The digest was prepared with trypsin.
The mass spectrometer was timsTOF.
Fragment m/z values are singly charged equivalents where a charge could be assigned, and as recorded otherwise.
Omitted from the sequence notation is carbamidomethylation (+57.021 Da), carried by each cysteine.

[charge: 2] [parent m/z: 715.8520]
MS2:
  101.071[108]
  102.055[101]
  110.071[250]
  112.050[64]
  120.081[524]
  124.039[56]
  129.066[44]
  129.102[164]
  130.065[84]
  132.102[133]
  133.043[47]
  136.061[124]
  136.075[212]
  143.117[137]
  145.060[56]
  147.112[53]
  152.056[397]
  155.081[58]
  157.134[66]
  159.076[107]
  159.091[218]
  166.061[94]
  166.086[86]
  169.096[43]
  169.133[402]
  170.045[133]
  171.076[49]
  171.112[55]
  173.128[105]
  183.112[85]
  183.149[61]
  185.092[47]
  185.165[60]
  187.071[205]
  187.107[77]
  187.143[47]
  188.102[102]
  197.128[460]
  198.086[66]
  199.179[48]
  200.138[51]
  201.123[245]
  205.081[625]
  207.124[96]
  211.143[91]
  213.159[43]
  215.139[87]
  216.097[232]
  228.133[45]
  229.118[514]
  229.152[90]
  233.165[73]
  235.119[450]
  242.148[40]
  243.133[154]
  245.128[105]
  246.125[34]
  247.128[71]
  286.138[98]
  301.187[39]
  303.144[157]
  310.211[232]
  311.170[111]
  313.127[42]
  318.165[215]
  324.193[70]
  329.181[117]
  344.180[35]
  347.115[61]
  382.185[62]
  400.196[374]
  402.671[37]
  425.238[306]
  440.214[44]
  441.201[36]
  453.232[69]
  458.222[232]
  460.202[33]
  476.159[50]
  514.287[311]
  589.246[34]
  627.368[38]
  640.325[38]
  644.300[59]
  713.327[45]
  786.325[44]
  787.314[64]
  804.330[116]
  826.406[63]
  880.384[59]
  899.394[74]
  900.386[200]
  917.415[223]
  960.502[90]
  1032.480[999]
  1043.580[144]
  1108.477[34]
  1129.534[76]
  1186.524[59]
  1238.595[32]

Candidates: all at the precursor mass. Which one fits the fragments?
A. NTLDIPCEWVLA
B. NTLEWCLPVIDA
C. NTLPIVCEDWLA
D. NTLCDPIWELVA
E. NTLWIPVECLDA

B, NTLEWCLPVIDA. Looking at matched b and y ions, we get 2 for A, 10 for B, 2 for C, 2 for D and 4 for E.

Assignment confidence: 99%
Fragment ions:
imm E: 102.06
imm C(cam): 133.04
imm W: 159.09
y2-H2O: 187.07
a2: 188.10
b2-H2O: 198.09
y2: 205.08
b2: 216.10
a3: 301.19
internal LPV: 310.21
b3-H2O: 311.17
y3: 318.17
b3: 329.18
internal TLE: 344.18
internal PVID: 425.24
b4-H2O: 440.21
b4-NH3: 441.20
b4: 458.22
internal WCL: 460.20
internal EWC: 476.16
y5: 514.29
internal LEWC: 589.25
y6: 627.37
b5: 644.30
b6-H2O: 786.33
b6: 804.33
b7-NH3: 900.39
b7: 917.42